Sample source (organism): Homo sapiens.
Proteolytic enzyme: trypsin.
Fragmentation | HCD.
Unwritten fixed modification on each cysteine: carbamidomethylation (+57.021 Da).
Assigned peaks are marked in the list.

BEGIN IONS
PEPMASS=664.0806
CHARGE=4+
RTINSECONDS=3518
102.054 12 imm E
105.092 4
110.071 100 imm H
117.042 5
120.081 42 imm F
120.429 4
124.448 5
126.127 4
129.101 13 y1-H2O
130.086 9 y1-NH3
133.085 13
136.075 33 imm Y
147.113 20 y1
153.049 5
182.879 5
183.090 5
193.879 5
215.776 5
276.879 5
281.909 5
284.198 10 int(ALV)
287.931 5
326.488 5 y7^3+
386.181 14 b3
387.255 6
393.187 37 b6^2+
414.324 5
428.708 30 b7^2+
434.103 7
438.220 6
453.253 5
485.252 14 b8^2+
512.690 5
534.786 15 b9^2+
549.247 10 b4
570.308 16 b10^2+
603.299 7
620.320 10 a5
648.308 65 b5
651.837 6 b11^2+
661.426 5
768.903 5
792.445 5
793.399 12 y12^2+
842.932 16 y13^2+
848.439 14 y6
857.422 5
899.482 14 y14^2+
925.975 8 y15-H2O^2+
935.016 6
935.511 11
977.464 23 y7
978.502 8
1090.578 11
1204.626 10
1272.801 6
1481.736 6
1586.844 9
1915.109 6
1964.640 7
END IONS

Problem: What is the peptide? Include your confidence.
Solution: RNDYVHALVAYFNIEFTRCHK 0.99

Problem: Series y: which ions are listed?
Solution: y1, y6, y7, y12, y13 and y14.